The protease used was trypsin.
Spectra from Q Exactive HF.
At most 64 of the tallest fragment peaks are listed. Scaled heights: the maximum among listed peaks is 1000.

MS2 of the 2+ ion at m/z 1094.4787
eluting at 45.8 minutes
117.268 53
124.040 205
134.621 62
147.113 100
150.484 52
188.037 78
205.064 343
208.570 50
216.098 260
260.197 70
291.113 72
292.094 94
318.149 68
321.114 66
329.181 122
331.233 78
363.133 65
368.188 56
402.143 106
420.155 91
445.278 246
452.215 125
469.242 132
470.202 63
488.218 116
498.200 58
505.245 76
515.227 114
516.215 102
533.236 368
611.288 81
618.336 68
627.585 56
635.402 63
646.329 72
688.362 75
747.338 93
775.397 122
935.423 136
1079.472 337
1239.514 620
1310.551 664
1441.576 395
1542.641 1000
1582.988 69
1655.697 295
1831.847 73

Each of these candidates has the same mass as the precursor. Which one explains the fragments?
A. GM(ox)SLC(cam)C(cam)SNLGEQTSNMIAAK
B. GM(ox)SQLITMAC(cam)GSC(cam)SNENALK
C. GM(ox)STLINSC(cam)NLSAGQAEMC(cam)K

(B)
Matched b and y ion counts: 3 for A, 18 for B and 3 for C.

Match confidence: almost certain, 99%
Fragment assignments:
147.113 y1
205.064 b2
216.098 internal SQ
260.197 y2
292.094 b3
329.181 internal SQL
331.233 y3
363.133 internal M(ox)SQ
402.143 b4-H2O
420.155 b4
445.278 y4
469.242 b5-CH4SO
505.245 a5
515.227 b5-H2O
516.215 b5-NH3
533.236 b5
646.329 b6
688.362 y6
775.397 y7
935.423 y8
1079.472 y10
1239.514 y11
1310.551 y12
1441.576 y13
1542.641 y14
1655.697 y15